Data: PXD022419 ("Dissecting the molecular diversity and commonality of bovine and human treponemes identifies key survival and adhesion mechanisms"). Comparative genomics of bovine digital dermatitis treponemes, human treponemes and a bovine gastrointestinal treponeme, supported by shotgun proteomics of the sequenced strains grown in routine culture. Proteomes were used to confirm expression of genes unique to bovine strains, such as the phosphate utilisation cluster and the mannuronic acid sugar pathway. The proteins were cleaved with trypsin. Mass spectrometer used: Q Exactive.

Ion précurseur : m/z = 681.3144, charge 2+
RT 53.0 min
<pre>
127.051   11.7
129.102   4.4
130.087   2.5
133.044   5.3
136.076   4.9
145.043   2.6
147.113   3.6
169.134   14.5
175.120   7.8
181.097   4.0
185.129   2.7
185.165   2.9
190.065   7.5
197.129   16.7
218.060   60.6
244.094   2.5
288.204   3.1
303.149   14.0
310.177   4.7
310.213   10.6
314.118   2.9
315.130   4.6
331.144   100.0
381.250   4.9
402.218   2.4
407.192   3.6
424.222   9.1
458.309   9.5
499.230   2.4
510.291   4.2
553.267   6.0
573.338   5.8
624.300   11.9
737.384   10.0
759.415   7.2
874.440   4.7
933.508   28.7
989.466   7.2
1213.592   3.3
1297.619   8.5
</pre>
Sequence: M[Oxidation]PQDDWDAVLR
Match probability: 90%
Formula: C58H88N16O20S
Error: +4.5 ppm
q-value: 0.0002
Measured neutral mass: 1360.614 Da
Order not fixed by the main ion series: M1-Q3, A8-V9
Identified fragments: 175.120 y1 | 288.204 y2 | 458.309 y4 | 573.338 y5 | 759.415 y6 | 874.440 y7 | 989.466 y8 | 181.097 b2-CH4SO